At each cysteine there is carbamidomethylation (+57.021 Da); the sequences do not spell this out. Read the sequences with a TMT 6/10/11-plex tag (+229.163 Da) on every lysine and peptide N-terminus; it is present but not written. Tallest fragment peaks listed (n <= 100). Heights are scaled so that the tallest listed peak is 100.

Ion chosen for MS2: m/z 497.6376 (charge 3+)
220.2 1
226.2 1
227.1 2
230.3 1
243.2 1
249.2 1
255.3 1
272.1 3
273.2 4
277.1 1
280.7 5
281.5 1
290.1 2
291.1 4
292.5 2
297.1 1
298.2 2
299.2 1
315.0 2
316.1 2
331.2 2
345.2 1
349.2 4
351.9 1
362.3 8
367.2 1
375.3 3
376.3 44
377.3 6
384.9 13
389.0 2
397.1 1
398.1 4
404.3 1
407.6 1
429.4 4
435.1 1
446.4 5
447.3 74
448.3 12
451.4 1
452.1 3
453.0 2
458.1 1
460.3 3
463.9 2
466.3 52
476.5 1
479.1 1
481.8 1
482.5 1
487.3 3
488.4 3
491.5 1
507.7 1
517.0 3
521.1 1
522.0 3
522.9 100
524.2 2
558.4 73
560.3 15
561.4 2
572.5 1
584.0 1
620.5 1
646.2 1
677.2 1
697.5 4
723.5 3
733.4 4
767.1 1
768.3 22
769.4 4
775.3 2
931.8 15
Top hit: DAAPLAYLAK (near certain)
PTMs: only the fixed ones; Precursor error: -0.0 ppm; Matched intensity: 81%; Cleavages seen: 6 of 9; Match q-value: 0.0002; Observed mass: 1489.891 Da
Annotated peaks:
ion	m/z
y3++	280.7
y4++	362.3
y1	376.3
y1 M+1	377.3
b6++	384.9
y2-H2O	429.4
y2	447.3
y2 M+1	448.3
b7++	466.3
b3	487.3
b8++	522.9
b9++	558.4
y3	560.3
y3 M+1	561.4
b5	697.5
y4	723.5
b6	768.3
b6 M+1	769.4
b7	931.8

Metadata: This one is from Paratrimastix pyriformis. The study maps the subcellular proteome of the free-living anaerobic flagellate Paratrimastix pyriformis, which has reduced mitochondria, using LOPIT. Differential centrifugation fractions were TMT-labelled, pooled into one multiplex and split into high-pH reversed-phase fractions, to assign proteins to organelles including those of one-carbon folate metabolism. Sample details: material: cells; tmt channels: differential centrifugation subcellular fractions (LOPIT). The enzyme used for digestion was trypsin. How were the spectra acquired? On Orbitrap Fusion, using CID. MS2 resolution: low (0.5 m/z tolerance).